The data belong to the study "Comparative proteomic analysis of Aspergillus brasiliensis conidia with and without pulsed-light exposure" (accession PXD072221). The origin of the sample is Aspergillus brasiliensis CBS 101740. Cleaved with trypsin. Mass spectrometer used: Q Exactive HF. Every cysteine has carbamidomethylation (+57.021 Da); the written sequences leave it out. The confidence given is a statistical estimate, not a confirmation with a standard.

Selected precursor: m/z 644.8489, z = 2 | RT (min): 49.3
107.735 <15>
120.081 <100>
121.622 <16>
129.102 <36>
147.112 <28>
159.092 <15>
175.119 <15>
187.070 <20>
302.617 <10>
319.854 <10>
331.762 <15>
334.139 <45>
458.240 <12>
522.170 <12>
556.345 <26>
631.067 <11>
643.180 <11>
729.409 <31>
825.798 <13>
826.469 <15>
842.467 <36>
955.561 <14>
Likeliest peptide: DAFLAQSPQLAK
Posterior probability: 90%
Elemental formula: C58H93N15O18 | Error: +0.7 ppm | Share of listed intensity explained: 60% | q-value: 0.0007 | Protein: Aspartate--tRNA ligase, cytoplasmic (ASPBRDRAFT_119695, A0A1L9UTL1) | Protein positions: 333-344 | Protein's organism: Aspergillus brasiliensis | Measured neutral mass: 1287.683 Da
Peak identities: 120.081 -> Imm-F; 129.102 -> y1-H2O; 147.112 -> y1; 187.070 -> b2; 334.139 -> b3; 556.345 -> y5; 842.467 -> y8; 955.561 -> y9